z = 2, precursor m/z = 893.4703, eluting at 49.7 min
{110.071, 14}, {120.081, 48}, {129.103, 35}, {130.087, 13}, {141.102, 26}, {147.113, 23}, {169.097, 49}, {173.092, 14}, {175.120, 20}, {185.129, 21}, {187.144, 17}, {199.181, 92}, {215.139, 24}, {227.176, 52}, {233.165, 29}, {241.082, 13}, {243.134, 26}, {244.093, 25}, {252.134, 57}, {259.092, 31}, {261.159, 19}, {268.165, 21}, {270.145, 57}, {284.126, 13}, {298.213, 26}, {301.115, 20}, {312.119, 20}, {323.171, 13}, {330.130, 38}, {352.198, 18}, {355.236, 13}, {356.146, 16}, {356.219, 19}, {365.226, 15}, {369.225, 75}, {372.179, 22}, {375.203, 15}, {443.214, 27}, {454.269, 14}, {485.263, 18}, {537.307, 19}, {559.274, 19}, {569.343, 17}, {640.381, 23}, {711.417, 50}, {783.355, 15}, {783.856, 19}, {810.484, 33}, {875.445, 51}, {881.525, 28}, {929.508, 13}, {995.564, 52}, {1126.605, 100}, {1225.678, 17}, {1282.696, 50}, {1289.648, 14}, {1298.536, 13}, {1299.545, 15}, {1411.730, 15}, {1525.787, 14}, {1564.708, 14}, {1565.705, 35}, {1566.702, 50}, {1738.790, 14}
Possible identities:
#1 FLNEGVMNAVAASLPPR: 99%
Modifications: none | Formula: C79H128N22O23S | Calculated monoisotopic mass: 1784.9243 Da | Precursor error: +1.0 ppm | Bonds covered: 13 of 16 | Species: Homo sapiens
Interpreted peaks:
120.081 → imm. F
175.120 → y1
233.165 → a2
261.159 → b2
301.115 → internal NEG
352.198 → y3-NH3
369.225 → y3
375.203 → b3
569.343 → y5
640.381 → y6
711.417 → y7
810.484 → y8
881.525 → y9
995.564 → y10
1126.605 → y11
1225.678 → y12
1282.696 → y13
1411.730 → y14
1525.787 → y15

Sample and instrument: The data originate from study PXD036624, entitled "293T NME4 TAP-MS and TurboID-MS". The biological source of the sample is Homo sapiens. The sample: strain: HEK293T; material: cells; treatment: bait: NME4. Enzymatic digestion was performed using trypsin. MS2 spectra: HCD, acquired on Q Exactive HF.